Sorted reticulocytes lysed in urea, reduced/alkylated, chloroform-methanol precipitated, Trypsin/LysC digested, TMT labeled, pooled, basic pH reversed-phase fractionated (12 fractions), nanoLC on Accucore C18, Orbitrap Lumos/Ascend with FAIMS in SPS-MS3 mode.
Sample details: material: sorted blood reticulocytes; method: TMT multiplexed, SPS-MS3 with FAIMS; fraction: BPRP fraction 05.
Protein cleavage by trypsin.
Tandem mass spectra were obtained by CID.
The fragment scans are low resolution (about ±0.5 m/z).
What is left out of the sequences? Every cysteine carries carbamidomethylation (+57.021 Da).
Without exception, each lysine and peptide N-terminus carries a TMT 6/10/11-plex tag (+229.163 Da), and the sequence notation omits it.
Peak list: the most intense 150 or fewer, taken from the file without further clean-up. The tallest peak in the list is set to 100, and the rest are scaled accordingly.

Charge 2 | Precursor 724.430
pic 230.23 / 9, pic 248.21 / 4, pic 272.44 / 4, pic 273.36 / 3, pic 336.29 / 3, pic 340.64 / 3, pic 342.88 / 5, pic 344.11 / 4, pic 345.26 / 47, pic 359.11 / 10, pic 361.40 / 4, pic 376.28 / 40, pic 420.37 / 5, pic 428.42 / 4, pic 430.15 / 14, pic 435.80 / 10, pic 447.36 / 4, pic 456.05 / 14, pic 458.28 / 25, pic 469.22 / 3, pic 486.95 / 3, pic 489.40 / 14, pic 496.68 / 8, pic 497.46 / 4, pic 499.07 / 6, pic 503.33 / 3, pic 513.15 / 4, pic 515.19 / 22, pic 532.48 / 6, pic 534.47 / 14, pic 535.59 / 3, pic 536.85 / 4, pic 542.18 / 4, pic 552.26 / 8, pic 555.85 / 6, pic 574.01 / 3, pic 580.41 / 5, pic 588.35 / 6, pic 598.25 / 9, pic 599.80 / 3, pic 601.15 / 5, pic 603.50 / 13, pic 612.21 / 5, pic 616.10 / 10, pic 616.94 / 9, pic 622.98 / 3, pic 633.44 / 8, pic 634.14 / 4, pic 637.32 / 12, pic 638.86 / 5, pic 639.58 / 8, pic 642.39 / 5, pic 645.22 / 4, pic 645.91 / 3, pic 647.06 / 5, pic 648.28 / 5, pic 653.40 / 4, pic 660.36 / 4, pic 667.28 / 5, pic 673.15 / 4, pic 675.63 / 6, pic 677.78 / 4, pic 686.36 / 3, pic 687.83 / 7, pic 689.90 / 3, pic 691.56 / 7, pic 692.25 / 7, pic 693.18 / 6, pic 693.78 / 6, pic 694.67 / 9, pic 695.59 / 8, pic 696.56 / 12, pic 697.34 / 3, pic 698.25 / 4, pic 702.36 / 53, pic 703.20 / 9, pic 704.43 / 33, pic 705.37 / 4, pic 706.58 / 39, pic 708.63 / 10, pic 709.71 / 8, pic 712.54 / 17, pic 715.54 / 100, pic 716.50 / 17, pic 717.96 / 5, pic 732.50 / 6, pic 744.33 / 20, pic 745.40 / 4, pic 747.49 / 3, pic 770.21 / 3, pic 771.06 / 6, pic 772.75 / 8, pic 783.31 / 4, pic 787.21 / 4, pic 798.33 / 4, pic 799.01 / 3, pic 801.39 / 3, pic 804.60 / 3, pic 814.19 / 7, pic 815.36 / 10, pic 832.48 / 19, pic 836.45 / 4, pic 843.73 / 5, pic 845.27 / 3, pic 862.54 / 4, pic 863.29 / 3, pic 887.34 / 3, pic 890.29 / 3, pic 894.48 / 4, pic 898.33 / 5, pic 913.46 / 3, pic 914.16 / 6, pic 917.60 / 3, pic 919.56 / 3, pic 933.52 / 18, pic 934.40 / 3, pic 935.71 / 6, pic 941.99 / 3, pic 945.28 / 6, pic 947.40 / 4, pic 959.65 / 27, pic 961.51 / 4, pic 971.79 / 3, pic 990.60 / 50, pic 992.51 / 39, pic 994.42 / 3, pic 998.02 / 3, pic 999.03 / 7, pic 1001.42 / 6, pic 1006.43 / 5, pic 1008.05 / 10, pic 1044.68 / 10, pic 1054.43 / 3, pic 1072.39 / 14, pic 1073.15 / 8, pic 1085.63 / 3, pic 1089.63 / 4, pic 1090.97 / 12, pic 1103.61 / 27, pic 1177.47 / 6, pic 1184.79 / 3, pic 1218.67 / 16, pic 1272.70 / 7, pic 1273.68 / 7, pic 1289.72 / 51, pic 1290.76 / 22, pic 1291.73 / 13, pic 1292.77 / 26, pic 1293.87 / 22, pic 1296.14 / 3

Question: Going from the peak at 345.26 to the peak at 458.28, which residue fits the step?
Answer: It works out to 113.02, which fits leucine or isoleucine (L/I) (residue mass 113.08).

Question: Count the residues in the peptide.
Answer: Length: 9 residues.

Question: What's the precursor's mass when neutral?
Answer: It is 1446.845 Da, since (m/z − 1.00728) × 2 gives that value.

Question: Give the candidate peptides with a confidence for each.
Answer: DIGTQTNLK
ID confidence: almost certain

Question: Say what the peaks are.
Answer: 715.54 = precursor-H2O(2+), 990.60 = y(7), 345.26 = b(1), 376.28 = y(1), 704.43 = y(4), 1103.61 = y(8), 458.28 = b(2), 515.19 = b(3), 744.33 = b(5), 832.48 = y(5), 933.52 = y(6), 489.40 = y(2), 430.15 = a(2), 603.50 = y(3), 598.25 = b(4)-H2O, 552.26 = y(8)(2+), 705.37 = y(4)+i, 745.40 = b(5)+i, 934.40 = y(6)+i, 1085.63 = y(8)-H2O

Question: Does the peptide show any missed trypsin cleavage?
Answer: None.